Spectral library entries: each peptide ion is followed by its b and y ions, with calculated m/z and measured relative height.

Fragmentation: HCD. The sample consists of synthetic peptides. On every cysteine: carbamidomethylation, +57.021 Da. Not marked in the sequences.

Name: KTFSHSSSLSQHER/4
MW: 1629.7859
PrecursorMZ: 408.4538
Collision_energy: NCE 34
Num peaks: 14
175.119 57 y1+
304.162 44 y2+
328.659 34 y5++
389.855 16 y10+++
441.220 84 y3+
472.233 17 y8++
515.749 22 y9++
569.279 58 y4+
584.279 30 y10++
627.795 19 y11++
656.311 100 y5+
701.329 16 y12++
769.395 24 y6+
1030.491 25 y9+

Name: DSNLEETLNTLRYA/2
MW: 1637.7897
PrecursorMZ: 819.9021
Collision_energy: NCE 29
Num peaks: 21
203.066 11 b2+
253.118 21 y2+
317.109 74 b3+
409.219 58 y3+
430.193 55 b4+
522.303 29 y4+
559.236 22 b5+
623.351 36 y5+
688.278 9 b6+
693.847 3 b12++
737.394 79 y6+
789.326 8 b7+
850.478 50 y7+
902.410 5 b8+
951.526 76 y8+
1080.568 100 y9+
1117.501 3 b10+
1209.611 95 y10+
1322.695 14 y11+
1386.686 8 b12+
1436.738 2 y12+

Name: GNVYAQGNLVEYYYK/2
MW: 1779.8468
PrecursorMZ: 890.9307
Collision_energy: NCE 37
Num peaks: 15
136.074 41 imm(Y)
147.113 14 y1+
172.072 100 b2+
271.140 37 b3+
310.176 32 y2+
473.239 20 y3+
505.241 3 b5+
636.303 20 y4+
765.345 21 y5+
864.414 10 y6+
977.498 4 y7+
1091.541 2 y8+
1148.562 11 y9+
1276.621 3 y10+
1347.658 6 y11+

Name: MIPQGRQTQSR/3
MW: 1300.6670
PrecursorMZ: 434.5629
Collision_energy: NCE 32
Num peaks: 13
175.119 6 y1+
245.132 4 b2+
246.132 1 y4++
262.151 1 y2+
390.210 1 y3+
416.723 13 y7++
456.740 2 b8++
480.752 22 y8++
491.257 2 y4+
520.769 13 b9++
529.279 100 y9++
585.821 4 y10++
619.316 1 y5+

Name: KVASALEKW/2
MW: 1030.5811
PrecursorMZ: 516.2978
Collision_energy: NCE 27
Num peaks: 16
205.097 40 y1+
228.171 15 b2+
299.208 7 b3+
333.192 33 y2+
386.240 3 b4+
414.253 4 b8++
457.277 8 b5+
462.235 11 y3+
570.361 20 b6+
575.319 7 y4+
646.356 7 y5+
699.404 61 b7+
733.388 21 y6+
804.425 100 y7+
827.499 46 b8+
903.493 51 y8+

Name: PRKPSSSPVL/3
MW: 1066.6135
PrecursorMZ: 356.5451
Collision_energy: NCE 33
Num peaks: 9
132.102 100 y1+
254.161 23 b2+
283.674 5 b5++
327.190 9 b6++
370.706 72 b7++
382.256 5 b3+
419.233 26 b8++
653.373 10 b6+
740.405 27 b7+

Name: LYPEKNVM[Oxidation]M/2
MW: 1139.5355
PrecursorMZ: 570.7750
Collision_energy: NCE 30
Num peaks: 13
150.058 5 y1+
277.155 13 b2+
297.094 9 y2+
396.162 2 y3+
432.701 100 y7++
510.205 2 y4+
514.233 3 y8++
638.300 13 y5+
745.388 1 b6+
767.343 11 y6+
844.456 1 b7+
864.395 61 y7+
1027.459 1 y8+

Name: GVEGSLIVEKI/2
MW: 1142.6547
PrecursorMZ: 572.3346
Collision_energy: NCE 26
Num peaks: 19
132.102 7 y1+
157.097 58 b2+
260.197 29 y2+
286.140 13 b3+
343.161 4 b4+
389.239 21 y3+
430.193 4 b5+
488.308 47 y4+
494.290 5 y9++
543.277 7 b6+
601.392 25 y5+
656.361 10 b7+
714.476 18 y6+
755.430 6 b8+
801.508 14 y7+
858.529 76 y8+
884.472 7 b9+
987.572 100 y9+
1012.567 3 b10+